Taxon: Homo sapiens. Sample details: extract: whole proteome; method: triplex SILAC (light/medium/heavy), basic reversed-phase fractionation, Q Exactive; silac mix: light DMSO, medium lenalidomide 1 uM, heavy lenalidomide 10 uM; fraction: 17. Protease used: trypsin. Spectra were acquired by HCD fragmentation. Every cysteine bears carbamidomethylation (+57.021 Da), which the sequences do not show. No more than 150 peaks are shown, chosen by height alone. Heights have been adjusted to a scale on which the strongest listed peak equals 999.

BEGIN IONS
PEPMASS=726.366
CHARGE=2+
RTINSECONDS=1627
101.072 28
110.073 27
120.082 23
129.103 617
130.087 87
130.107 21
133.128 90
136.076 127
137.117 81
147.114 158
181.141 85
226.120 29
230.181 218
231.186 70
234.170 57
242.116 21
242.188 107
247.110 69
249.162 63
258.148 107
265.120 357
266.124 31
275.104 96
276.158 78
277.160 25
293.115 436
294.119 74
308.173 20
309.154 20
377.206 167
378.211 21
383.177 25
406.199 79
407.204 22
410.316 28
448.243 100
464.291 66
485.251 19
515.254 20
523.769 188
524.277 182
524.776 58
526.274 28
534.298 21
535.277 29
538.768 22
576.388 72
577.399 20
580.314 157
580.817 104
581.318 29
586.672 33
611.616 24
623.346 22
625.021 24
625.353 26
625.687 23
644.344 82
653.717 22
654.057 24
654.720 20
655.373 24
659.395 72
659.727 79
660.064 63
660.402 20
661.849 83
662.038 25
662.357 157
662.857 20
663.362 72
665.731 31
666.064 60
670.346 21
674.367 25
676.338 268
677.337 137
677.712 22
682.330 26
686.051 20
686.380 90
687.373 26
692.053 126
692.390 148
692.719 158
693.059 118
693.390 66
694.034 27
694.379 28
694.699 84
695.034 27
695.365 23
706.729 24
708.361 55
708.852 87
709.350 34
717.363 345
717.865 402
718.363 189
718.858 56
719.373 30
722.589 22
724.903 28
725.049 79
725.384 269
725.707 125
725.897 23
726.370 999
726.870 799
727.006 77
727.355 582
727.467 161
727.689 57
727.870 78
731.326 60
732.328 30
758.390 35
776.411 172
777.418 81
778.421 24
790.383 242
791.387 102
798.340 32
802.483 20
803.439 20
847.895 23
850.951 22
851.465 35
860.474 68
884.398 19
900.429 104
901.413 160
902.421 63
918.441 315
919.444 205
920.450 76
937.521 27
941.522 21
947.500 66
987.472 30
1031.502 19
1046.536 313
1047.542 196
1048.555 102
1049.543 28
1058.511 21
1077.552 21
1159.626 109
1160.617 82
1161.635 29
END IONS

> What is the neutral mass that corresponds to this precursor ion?
With 1.00728 as the proton mass, (m/z − 1.00728) × 2 = 1450.717 Da.

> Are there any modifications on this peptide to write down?
None.

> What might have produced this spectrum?
EYIKQNPMATEK
Chance of being right: 99%
Close rivals: none in contention

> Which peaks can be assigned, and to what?
147.114 [y1], 276.158 [y2], 377.206 [y3], 448.243 [y4], 676.338 [y6], 790.383 [y7], 918.441 [y8], 1046.536 [y9], 523.769 [y9(2+)], 1159.626 [y10], 580.314 [y10(2+)], 661.849 [y11(2+)], 293.115 [b2], 406.199 [b3], 534.298 [b4], 662.357 [b5], 129.103 [y1-H2O], 130.087 [y1-NH3], 258.148 [y2-H2O], 900.429 [y8-H2O], 901.413 [y8-NH3], 515.254 [y9-NH3(2+)], 275.104 [b2-H2O], 644.344 [b5-H2O], 758.390 [b6-H2O], 987.472 [b8-NH3], 1058.511 [b9-NH3], 265.120 [a2], 717.363 [p-H2O(2+)], 726.370 [p(2+)], 242.188 [internal-IK], 101.072 [immonium Q], 136.076 [immonium Y], 130.107 [y1-H2O M+1], 266.124 [a2 M+1], 277.160 [y2 M+1], 294.119 [b2 M+1], 378.211 [y3 M+1], 407.204 [b3 M+1], 580.817 [y10(2+) M+1], 581.318 [y10(2+) M+2], 663.362 [b5 M+1], 677.337 [y6 M+1], 717.865 [p-H2O(2+) M+1], 718.363 [p-H2O(2+) M+2], 718.858 [p-H2O(2+) M+3], 726.870 [p(2+) M+1], 791.387 [y7 M+1], 902.421 [y8-NH3 M+1], 919.444 [y8 M+1], 920.450 [y8 M+2], 1047.542 [y9 M+1]